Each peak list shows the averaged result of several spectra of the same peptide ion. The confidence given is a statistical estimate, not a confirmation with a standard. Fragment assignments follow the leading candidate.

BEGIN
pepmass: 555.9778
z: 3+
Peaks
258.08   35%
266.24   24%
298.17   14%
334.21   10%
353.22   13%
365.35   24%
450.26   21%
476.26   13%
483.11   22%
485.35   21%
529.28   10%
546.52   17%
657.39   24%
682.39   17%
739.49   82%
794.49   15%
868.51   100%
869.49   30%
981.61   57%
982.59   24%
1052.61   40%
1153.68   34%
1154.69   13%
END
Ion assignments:
266.24	y2 +L[Label:13C(6)]K
365.35	y3 +V
739.49	y6 +M[Oxidation]IN
868.51	y7 +E
981.61	y8 +L
1052.61	y9 +A
1153.68	y10 +T
258.08	b3 +GAE
334.21	b8-H2O++
485.35	a6
657.39	a8
869.49	y7 iso1
982.59	y8 iso1
1154.69	y10 iso1
Candidate: GAEAALTALEM[Oxidation]INVL[Label:13C(6)]K
Confidence in the match: confident, 99%
Modifications: oxidation on M11 and a heavy SILAC label on L15
Molecular formula: C66[13C]6H126N18O24S
Monoisotopic mass: 1664.9114 Da
Explained intensity: 79%
Bond coverage: 8 of 15
Protein: 6,7-dimethyl-8-ribityllumazine synthase (ribE, P61714)
Organism: Escherichia coli
Order not shown by the fragments: G1-E3, A4-L6, M11-N13, L15-K16

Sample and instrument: This one is from Escherichia coli. Fragmentation type: HCD. Fragments were measured at unit resolution, so match them within 0.5 m/z.